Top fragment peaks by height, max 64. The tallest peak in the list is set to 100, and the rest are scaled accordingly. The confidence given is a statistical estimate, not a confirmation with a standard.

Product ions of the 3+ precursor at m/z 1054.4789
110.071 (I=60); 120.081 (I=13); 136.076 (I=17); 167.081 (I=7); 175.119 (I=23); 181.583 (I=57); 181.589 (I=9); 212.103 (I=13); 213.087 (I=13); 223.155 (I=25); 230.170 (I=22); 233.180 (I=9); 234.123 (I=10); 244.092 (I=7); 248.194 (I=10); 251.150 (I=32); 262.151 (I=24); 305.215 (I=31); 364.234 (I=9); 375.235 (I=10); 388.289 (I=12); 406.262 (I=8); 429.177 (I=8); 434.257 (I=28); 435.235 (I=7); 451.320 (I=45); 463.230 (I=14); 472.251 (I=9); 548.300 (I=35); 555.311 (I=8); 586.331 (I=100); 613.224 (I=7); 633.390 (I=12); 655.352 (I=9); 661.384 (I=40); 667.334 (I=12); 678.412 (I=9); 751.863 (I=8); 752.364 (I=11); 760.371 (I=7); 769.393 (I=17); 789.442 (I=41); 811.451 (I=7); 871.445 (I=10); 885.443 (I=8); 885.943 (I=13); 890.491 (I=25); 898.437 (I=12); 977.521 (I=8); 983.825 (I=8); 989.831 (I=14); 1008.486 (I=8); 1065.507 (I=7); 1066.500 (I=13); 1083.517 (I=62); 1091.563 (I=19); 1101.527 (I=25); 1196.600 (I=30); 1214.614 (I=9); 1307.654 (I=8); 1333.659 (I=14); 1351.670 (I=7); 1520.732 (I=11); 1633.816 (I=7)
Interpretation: [TMTpro]-ENLQTSNFS[Phospho]PDIHIGQENS[Phospho]PNISR, secure
Calculated monoisotopic mass: 3160.4188 Da
Mass error: -1.3 ppm
Explained intensity: 67%
Bond coverage: 12 of 23
Measured neutral mass: 3160.415 Da
Order not fixed by the main ion series: F8-Q16, E17-S19, P20-N21
Annotation: y1 (175.119), y2 (262.151), y3 (375.235), y5 (586.331), b1 (434.257), b2 (548.300), b3 (661.384), b4 (789.442), b5 (890.491), b6 (977.521), b7 (1091.563), b16^2 (1083.517), y4-NH3 (472.251), y6-H3PO4 (655.352), y7-H3PO4 (769.393), y8-H3PO4 (898.437), y11-H3PO4 (1196.600), y12-H3PO4 (1333.659), y12-H3PO4^2 (667.334), b9-H3PO4 (1307.654), b13-H3PO4^2 (885.443), a1 (406.262), a3 (633.390), PN internal (212.103), PD internal (213.087), IH-CO internal (223.155), EN internal (244.092), IH internal (251.150), IHI internal (364.234), PDIH internal (463.230), imm. H (110.071), imm. F (120.081), cleaved tag (305.215), b13-H3PO4^2 M+1 (885.943)

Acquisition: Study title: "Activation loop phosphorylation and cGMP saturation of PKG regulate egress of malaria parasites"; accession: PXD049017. Source species: Plasmodium falciparum 3D7. The study examines how stimulation loop phosphorylation (T695) and cGMP binding regulate the Plasmodium falciparum cGMP-dependent protein kinase PKG during egress. Schizonts from a PKG-GFP control line and rapamycin-treated T695A and T695E mutant lines were synchronised with compound 2, released for 15 minutes, and profiled by TMTpro 18-plex phosphoproteomics. All conditions are mixed in each run. Saponin-lysed schizonts, urea extraction, LysC/trypsin digestion, TMTpro 18-plex labelling, SMOAC (TiO2 and Fe-NTA) phosphopeptide enrichment, high-pH reversed-phase fractionation; nanoLC on 50 cm EASY-Spray column, Orbitrap DDA with HCD MS2 and SPS MS3. Recorded for this sample: strain: 3D7; material: schizonts; treatment: compound 2 for 2 h then washout for 15 min; extract: phosphopeptides (SMOAC TiO2 and Fe-NTA), high pH reversed-phase fraction; tmt mix: PKG-GFP control, pkg T695A and pkg T695E lines (rapamycin treated), 3 biological x 2 technical replicates; fraction: 4. The protease here was trypsin. Recorded with HCD fragmentation (instrument: Orbitrap Eclipse).